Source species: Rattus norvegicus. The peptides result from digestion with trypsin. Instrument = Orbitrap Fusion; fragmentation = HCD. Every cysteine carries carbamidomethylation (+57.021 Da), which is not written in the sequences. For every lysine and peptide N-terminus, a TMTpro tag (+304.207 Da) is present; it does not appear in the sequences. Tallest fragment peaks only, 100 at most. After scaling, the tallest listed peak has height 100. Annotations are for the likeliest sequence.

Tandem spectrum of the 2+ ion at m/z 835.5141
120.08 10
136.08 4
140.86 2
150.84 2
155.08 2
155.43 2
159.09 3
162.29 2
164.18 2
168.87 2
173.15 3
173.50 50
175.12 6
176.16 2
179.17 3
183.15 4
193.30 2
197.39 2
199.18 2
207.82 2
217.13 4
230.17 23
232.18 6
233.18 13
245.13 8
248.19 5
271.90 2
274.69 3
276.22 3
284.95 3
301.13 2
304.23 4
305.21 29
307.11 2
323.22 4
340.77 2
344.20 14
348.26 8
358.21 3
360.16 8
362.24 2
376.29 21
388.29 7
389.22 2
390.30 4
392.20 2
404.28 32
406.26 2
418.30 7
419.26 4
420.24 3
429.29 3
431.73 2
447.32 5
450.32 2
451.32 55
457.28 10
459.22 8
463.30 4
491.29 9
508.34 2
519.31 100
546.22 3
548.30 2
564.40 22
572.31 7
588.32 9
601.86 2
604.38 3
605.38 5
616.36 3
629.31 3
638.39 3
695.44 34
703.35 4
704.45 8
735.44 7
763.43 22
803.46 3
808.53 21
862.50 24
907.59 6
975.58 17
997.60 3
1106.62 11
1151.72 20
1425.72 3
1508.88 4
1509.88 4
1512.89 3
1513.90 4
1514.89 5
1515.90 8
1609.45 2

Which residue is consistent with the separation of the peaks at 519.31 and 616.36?
Gap of 97.05 observed, consistent with residue mass 97.05 for proline (P).

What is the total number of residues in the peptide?
Its length is 9 residues.

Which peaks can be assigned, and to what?
b2: 519.31
y1: 451.32
y3: 695.44
b1: 404.28
whole tag: 305.21
b5: 862.50
b4: 763.43
y2: 564.40
a1: 376.29
y4: 808.53
y7: 1151.72
b6: 975.58
int(PFV): 344.20
b7: 1106.62
int(PFVI): 457.28
imm. F: 120.08
int(PFVIM): 588.32
int(DPF): 360.16
int(DPFV): 459.22
int(PF): 245.13
a4: 735.44
y5: 907.59
int(PF-CO): 217.13
b3: 616.36

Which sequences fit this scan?
VDPFVIMIK, near certain, 99%

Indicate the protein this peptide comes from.
GPI inositol-deacylase (Pgap1, Q765A7), residues 639 to 647.

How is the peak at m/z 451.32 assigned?
m/z 451.32 is identified as y1, representing the last residue (K), charge 1+.